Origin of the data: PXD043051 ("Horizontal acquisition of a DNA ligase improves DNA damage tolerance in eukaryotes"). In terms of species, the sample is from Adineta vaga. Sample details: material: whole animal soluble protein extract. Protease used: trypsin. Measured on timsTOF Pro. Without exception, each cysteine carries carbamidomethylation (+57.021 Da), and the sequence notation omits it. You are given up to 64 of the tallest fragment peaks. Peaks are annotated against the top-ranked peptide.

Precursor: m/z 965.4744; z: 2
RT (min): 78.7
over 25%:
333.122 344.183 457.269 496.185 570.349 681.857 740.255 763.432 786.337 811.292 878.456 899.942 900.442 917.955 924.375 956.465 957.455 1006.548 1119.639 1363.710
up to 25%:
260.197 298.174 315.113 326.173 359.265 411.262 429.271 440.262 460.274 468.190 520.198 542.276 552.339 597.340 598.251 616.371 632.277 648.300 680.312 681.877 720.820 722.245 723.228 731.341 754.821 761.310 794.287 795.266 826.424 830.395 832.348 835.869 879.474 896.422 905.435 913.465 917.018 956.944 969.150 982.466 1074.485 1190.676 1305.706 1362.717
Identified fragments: 811.292 b7, 740.255 b6, 878.456 y7, 763.432 y6, 1006.548 y8, 786.337 b13^2, 956.465 prec-H2O^2, 496.185 b4, 924.375 b8, 1119.639 y9, 359.265 y3, 468.190 a4, 1305.706 y11, 260.197 y2, 616.371 y5, 1190.676 y10, 723.228 b6-NH3, 722.245 b6-H2O, 956.944 prec-NH3^2, 835.869 b14^2
Call: M[Oxidation]SNFEDALKDFQEVIK, 0.99
Chemical formula: C85H132N20O29S | Calculated monoisotopic mass: 1928.9190 Da | Share of listed intensity explained: 40% | Bonds covered: 10 of 15 | Observed mass: 1928.934 Da | Cleavage: one end was not made by the enzyme | Residues the ladder does not order: M1-F4, Q12-E13, I15-K16